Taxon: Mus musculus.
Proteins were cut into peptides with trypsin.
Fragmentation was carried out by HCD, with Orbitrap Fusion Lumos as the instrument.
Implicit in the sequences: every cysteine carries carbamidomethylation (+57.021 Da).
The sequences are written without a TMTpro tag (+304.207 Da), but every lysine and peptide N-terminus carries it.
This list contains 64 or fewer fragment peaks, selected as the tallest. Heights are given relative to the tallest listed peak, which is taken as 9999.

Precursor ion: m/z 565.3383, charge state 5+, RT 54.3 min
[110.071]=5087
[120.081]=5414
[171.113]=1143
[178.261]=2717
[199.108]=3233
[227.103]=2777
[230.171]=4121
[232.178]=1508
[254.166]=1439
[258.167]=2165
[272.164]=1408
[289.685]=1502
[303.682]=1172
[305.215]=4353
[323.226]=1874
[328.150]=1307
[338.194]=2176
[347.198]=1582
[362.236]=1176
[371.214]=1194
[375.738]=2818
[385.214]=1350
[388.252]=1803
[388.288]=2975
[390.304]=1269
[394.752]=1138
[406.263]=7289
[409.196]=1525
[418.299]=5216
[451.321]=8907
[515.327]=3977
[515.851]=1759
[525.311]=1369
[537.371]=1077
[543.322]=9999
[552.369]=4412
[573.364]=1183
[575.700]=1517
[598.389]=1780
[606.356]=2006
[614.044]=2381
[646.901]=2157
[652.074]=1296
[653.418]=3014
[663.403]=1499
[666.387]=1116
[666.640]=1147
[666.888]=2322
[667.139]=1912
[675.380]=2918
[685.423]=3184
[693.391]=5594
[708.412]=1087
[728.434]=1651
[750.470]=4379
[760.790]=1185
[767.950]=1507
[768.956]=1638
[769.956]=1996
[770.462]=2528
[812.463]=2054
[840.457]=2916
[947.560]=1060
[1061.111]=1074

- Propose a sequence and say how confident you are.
  THPETLDKFDKFK - 99%

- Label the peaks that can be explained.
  {"110.071": "Imm-H", "120.081": "Imm-F", "272.164": "b2^2", "305.215": "intact tag", "328.150": "int PET", "385.214": "b4^2", "406.263": "b1", "451.321": "y1", "515.327": "a2", "515.851": "y3^2", "525.311": "b2-18", "543.322": "b2", "573.364": "y4^2", "575.700": "y6^3", "598.389": "y2", "614.044": "y7^3", "646.901": "y5^2", "685.423": "y9^3", "728.434": "y10^3", "760.790": "y11^3"}

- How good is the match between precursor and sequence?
  theoretical_mz=565.3370; error=+2.4 ppm.

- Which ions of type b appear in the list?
  b1, b2 and b4.

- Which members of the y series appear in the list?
  y1, y2, y3, y4, y5, y6, y7, y9, y10 and y11.

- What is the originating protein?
  Myoglobin (Mb, P04247), residues 36 to 48.